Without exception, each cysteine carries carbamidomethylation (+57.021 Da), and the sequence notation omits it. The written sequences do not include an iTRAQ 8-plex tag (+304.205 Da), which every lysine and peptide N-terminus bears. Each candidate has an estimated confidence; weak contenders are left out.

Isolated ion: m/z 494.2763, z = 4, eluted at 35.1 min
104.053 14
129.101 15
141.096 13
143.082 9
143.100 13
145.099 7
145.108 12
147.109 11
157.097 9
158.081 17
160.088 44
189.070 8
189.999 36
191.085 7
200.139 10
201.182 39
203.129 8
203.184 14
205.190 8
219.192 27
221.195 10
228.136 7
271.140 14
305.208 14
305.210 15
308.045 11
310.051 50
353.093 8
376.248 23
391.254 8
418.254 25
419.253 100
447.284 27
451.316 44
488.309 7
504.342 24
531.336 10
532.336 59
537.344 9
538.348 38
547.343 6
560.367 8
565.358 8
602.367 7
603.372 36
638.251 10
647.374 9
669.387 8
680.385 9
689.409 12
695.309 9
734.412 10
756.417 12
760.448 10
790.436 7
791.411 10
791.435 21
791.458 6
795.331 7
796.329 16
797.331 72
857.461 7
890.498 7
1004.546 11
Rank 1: NLAMGVNLTSMSK
How sure: 0.99
PTMs: only the fixed ones | Chemical formula: C70[13C]14H148N22[15N]2O25S2 | Monoisotopic mass: 1973.0899 Da | Mass error: -7.0 ppm | Intensity explained: 37% | Bonds covered: 12 of 12 | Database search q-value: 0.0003 | From protein: Proliferating cell nuclear antigen (Pcna, P17918) | Location: 65-77 | Species: Mus musculus
Assigned peaks: 451.316 is y1, 538.348 is y2, 669.387 is y3, 756.417 is y4, 857.461 is y5, 419.253 is b1, 532.336 is b2, 603.372 is b3, 734.412 is b4, 791.435 is b5, 890.498 is b6, 1004.546 is b7, 391.254 is a1, 504.342 is a2, 271.140 is int GVN, 104.053 is immonium M, 305.210 is intact tag

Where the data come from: Material from Mus musculus was analysed. Experimental condition: material: cultured fibroblast cells; time: 24 h treatment; medium: DMEM with 10% fetal bovine serum; mixed in run: normal NIH-3T3 and Ras-transformed NIH-3T3 cells treated with vehicle (DMSO), geldanamycin, PU-H71 or pochoxime A. Proteolysis was carried out with trypsin. Mass spectrometer used: TripleTOF 5600.